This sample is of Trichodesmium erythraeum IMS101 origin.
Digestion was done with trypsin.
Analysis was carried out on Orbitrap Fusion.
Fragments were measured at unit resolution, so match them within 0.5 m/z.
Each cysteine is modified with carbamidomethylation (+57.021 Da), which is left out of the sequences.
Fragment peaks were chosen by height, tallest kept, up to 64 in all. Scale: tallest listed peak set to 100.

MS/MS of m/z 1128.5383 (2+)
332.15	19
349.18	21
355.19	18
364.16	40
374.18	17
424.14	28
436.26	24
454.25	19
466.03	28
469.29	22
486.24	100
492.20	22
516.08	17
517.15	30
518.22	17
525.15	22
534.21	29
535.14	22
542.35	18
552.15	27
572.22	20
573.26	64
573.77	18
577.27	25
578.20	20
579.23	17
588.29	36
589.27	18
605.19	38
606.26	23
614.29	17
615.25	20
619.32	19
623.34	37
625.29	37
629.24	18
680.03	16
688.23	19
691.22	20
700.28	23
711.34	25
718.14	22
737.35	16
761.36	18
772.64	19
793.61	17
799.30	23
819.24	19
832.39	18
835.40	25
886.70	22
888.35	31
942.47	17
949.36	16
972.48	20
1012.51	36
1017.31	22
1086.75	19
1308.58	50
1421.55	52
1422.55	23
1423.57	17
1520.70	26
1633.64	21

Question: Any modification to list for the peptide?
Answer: Negative.

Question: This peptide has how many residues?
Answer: Length: 21 residues.

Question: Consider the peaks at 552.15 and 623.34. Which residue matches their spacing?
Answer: The residue matching the gap of 71.19 is alanine (A), residue mass 71.04.

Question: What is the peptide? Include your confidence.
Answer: STYEAALVLYQEAEDSPGQGK
P(correct): 0.99

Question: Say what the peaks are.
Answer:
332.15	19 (y3+)
349.18	21 (unassigned)
355.19	18 (unassigned)
364.16	40 (unassigned)
374.18	17 (unassigned)
424.14	28 (unassigned)
436.26	24 (unassigned)
454.25	19 (unassigned)
466.03	28 (unassigned)
469.29	22 (y5-NH3+)
486.24	100 (y5+)
492.20	22 (unassigned)
516.08	17 (unassigned)
517.15	30 (unassigned)
518.22	17 (unassigned)
525.15	22 (unassigned)
534.21	29 (b5-H2O+)
535.14	22 (unassigned)
542.35	18 (unassigned)
552.15	27 (b5+)
572.22	20 (unassigned)
573.26	64 (y6+)
573.77	18 (unassigned)
577.27	25 (unassigned)
578.20	20 (unassigned)
579.23	17 (unassigned)
588.29	36 (unassigned)
589.27	18 (unassigned)
605.19	38 (b6-H2O+)
606.26	23 (unassigned)
614.29	17 (unassigned)
615.25	20 (unassigned)
619.32	19 (unassigned)
623.34	37 (b6+)
625.29	37 (unassigned)
629.24	18 (unassigned)
680.03	16 (unassigned)
688.23	19 (y7+)
691.22	20 (unassigned)
700.28	23 (unassigned)
711.34	25 (y13++)
718.14	22 (unassigned)
737.35	16 (unassigned)
761.36	18 (unassigned)
772.64	19 (unassigned)
793.61	17 (unassigned)
799.30	23 (y8-H2O+)
819.24	19 (unassigned)
832.39	18 (unassigned)
835.40	25 (b8+)
886.70	22 (unassigned)
888.35	31 (y9+)
942.47	17 (unassigned)
949.36	16 (unassigned)
972.48	20 (unassigned)
1012.51	36 (unassigned)
1017.31	22 (y10+)
1086.75	19 (unassigned)
1308.58	50 (y12+)
1421.55	52 (y13+)
1422.55	23 (y13+ isotope)
1423.57	17 (unassigned)
1520.70	26 (y14+)
1633.64	21 (y15+)

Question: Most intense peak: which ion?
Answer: At m/z 486.24: y5+, corresponding to the last 5 residues (PGQGK), charge 1+.

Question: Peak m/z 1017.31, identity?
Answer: mz=1017.31; ion=y10+; description=the last 10 residues (EAEDSPGQGK), charge 1+